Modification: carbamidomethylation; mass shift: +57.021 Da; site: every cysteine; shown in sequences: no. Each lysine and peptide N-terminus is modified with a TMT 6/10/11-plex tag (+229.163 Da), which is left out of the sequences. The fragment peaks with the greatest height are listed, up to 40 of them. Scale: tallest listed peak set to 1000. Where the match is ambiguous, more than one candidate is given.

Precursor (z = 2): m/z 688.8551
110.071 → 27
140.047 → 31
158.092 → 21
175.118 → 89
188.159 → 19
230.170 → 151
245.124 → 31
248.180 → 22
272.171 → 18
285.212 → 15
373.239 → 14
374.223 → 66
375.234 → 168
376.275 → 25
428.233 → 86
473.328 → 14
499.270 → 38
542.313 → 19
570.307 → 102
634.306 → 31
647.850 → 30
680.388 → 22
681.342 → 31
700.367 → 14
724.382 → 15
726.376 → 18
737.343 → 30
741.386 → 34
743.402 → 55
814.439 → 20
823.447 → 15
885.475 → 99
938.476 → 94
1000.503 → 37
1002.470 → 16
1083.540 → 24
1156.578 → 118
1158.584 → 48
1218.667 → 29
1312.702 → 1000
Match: M[+15.9949]DAAPGVDLSR
Posterior probability: 0.99
Formula: C54[13C]4H98N15[15N]O20S | Precursor error: -0.9 ppm | Bond coverage: 6 of 10 | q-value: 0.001 | Stretches of unproven order: P5-D8, L9-S10
Peak assignments:
y1-NH3+ 158.092
y1+ 175.118
whole tag 230.170
y2-NH3+ 245.124
y3+ 375.234
b2-CH4SO+ 428.233
b3-CH4SO+ 499.270
b4-CH4SO+ 570.307
b4+ 634.306
b6-CH4SO+ 724.382
y7-NH3+ 726.376
y7+ 743.402
y8+ 814.439
b7-CH4SO+ 823.447
y9+ 885.475
b8-CH4SO+ 938.476
y10+ 1000.503
b8+ 1002.470

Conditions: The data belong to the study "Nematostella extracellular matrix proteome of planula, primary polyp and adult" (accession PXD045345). The sample comes from Nematostella vectensis. Proteins were cut into peptides with trypsin. Mass spectrometer: Q Exactive.